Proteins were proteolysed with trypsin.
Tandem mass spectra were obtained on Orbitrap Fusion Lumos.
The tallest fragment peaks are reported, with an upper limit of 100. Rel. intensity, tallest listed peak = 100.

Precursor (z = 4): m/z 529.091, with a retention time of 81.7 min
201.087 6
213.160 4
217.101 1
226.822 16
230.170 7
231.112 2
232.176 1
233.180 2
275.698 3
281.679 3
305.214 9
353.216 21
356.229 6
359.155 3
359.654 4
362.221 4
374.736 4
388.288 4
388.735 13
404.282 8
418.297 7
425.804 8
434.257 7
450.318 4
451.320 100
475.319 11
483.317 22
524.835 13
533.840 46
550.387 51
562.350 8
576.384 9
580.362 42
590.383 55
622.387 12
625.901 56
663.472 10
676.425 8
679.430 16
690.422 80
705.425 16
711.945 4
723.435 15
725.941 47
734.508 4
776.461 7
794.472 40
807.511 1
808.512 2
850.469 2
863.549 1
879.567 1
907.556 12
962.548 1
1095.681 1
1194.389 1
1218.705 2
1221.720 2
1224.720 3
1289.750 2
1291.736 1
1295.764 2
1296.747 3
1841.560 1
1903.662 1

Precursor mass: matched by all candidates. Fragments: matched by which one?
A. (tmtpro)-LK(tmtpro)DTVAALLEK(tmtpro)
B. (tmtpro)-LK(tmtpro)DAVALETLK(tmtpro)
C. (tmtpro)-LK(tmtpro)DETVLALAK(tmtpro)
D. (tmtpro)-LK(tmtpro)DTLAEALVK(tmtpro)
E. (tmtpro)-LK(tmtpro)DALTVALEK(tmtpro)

Option D: (tmtpro)-LK(tmtpro)DTLAEALVK(tmtpro). Matches among the b and y ions: 6 for A, 4 for B, 4 for C, 14 for D and 7 for E.

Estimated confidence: confident, 99%
Assignments:
451.32 → y1
690.42 → b7++
625.90 → b6++
590.38 → b5++
550.39 → y2
725.94 → b8++
533.84 → b4++
483.32 → b3++
524.84 → prec-NH3++++
663.47 → y3
305.21 → cleaved tag
425.80 → b2++
418.30 → b1
201.09 → AE internal
734.51 → y4
213.16 → LV internal
275.70 → y2++
863.55 → y5